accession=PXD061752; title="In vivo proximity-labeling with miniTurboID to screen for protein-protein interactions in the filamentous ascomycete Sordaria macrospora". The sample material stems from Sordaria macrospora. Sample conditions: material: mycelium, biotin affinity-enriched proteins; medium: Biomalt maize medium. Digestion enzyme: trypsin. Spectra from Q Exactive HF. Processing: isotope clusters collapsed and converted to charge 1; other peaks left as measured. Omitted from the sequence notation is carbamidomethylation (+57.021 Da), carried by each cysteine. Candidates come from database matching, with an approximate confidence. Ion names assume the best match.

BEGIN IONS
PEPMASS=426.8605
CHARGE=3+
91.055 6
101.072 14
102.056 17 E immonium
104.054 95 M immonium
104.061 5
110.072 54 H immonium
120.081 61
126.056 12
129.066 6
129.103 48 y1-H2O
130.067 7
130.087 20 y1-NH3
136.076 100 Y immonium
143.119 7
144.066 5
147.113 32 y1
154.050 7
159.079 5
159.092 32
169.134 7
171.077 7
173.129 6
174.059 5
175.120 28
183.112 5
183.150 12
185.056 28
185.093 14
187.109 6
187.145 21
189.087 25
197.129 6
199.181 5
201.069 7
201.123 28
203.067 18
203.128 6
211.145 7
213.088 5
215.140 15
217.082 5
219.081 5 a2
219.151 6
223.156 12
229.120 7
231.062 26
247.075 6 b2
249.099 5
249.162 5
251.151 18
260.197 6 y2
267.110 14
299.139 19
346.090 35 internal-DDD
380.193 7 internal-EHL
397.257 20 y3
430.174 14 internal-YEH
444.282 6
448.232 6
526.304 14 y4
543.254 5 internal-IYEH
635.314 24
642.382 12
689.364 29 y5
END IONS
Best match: MDDDIYEHLK [99%]
Modified residues: none; Calculated monoisotopic mass: 1277.5598 Da; Intensity explained: 46%; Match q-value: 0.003; Protein match: Protein PBDC1 homolog (SMACR_08614, A0A8S8ZHK7); Position in protein: 54-63; Order not shown by the fragments: M1-D2, D3-I5